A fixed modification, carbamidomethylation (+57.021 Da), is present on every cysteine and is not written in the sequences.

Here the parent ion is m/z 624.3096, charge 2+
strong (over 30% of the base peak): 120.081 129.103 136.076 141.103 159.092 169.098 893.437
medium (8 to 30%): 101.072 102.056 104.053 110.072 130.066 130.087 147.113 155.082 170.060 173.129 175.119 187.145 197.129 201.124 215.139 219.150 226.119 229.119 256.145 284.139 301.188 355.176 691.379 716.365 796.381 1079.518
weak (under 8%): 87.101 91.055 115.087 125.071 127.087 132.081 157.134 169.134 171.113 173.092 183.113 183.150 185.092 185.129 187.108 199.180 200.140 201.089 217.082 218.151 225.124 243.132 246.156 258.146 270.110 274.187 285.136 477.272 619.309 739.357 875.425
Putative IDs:
- APWPGDFGTTAK: 0.99
Modified residues: none
Molecular formula: C58H82N14O17
Monoisotopic mass: 1246.5982 Da
Bonds covered: 7 of 11
Protein: Cadherin EGF LAG seven-pass G-type receptor 2 (CELSR2, Q9HCU4)
Residues: 2788-2799
Stretches of unproven order: A1-P2, D6-F7, G8-T10
Peak labels: 893.437 y9, 159.092 immonium W, 169.098 b2, 141.103 a2, 120.081 immonium F, 129.103 y1-H2O, 147.113 y1, 201.124 y2-NH3, 284.139 PW internal, 256.145 PW-CO internal, 130.087 y1-NH3, 796.381 y8, 355.176 b3, 1079.518 y10, 301.188 y3-H2O, 155.082 PG internal, 875.425 y9-H2O, 127.087 PG-CO internal, 477.272 y5, 270.110 PGD internal, 739.357 y7, 173.092 TA internal, 200.140 y2-H2O, 218.151 y2

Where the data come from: Source organism: Homo sapiens. Sample conditions: material: cell line; strain: CAOV3. Digestion of the proteins employed trypsin. Peptide fragmentation: HCD.